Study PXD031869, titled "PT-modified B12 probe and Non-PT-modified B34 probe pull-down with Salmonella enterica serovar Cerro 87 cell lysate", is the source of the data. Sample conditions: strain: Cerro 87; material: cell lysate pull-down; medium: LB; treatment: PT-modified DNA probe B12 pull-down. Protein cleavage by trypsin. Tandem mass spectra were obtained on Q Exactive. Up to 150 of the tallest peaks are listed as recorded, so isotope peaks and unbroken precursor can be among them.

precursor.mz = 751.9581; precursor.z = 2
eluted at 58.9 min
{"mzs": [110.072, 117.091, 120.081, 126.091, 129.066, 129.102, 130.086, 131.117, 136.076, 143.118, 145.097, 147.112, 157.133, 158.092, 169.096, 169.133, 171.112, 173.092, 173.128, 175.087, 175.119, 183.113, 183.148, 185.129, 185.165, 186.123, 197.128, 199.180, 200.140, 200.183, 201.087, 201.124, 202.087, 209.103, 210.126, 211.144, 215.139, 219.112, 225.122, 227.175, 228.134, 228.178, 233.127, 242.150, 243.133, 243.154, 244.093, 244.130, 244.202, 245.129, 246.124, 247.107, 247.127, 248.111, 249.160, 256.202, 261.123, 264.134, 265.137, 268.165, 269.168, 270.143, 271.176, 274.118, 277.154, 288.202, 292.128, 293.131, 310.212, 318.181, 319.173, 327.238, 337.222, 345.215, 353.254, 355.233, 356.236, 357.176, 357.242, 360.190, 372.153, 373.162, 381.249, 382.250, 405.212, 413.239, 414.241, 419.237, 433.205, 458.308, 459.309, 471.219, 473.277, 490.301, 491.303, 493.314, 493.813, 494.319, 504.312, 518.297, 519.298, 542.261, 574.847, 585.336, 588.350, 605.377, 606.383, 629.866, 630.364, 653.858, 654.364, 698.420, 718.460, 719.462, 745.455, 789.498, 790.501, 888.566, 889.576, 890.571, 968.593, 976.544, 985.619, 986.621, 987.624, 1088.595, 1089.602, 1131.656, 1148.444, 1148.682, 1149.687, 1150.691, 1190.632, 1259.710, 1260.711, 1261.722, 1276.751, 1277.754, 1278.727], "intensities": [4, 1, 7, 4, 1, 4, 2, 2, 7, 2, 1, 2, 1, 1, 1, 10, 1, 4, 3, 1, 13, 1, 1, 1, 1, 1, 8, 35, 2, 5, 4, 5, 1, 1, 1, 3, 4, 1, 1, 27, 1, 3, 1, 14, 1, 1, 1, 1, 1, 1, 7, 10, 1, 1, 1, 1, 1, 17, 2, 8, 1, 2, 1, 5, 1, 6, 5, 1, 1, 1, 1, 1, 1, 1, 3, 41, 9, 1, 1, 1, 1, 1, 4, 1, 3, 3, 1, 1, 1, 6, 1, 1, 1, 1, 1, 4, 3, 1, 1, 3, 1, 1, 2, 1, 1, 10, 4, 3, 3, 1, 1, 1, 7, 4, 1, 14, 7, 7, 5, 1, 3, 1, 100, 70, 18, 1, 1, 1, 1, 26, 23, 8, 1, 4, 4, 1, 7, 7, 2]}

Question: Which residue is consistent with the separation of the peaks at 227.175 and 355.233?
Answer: Subtraction gives 128.058, which matches the residue mass of glutamine (Q) (128.059).

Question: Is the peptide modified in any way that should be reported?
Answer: The answer is no.

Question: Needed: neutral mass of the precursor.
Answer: 1501.902 Da. Working: subtract the proton mass 1.00728 from the m/z, then multiply by 2.

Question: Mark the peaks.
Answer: y(1) (175.119), y(2) (288.202), y(4) (458.308), y(5) (605.377), y(6) (718.460), y(7) (789.498), y(8) (888.566), y(9) (985.619), y(9) 2+ (493.314), y(10) (1148.682), y(10) 2+ (574.847), y(11) (1276.751), b(2) (227.175), b(3) (355.233), b(4) (518.297), y(1)-NH3 (158.092), y(2)-NH3 (271.176), y(5)-NH3 (588.350), y(9)-NH3 (968.593), y(10)-NH3 (1131.656), y(11)-NH3 (1259.710), b(3)-H2O (337.222), a(2) (199.180), a(3) (327.238), a(4) (490.301), int. VA-CO (143.118), int. AL-CO (157.133), int. PV-CO (169.133), int. VA (171.112), int. AL (185.129), int. PV (197.128), int. YP-CO (233.127), int. LQ (242.150), int. YP (261.123), int. QY-CO (264.134), int. PVA (268.165), int. QY (292.128), int. LFG (318.181), int. YPV (360.190), int. PVAL (381.249), int. LQY (405.212), int. PVALFG (585.336), imm F (120.081), imm Y (136.076), a(2) iso1 (200.183), b(2) iso1 (228.178), int. LQ iso1 (243.154), int. QY-CO iso1 (265.137), int. PVA iso1 (269.168), int. QY iso1 (293.131), b(3) iso1 (356.236), b(3) iso2 (357.242), int. PVAL iso1 (382.250), y(4) iso1 (459.309), a(4) iso1 (491.303), y(9) 2+ iso1 (493.813), y(9) 2+ iso2 (494.319), b(4) iso1 (519.298), y(5) iso1 (606.383), y(6) iso1 (719.462), y(7) iso1 (790.501), y(8) iso1 (889.576), y(8) iso2 (890.571), y(9) iso1 (986.621), y(9) iso2 (987.624), y(10) iso1 (1149.687), y(10) iso2 (1150.691), y(11)-NH3 iso1 (1260.711), y(11)-NH3 iso2 (1261.722), y(11) iso1 (1277.754)

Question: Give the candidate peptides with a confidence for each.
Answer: LLQYPVALFGILR (secure, 99%)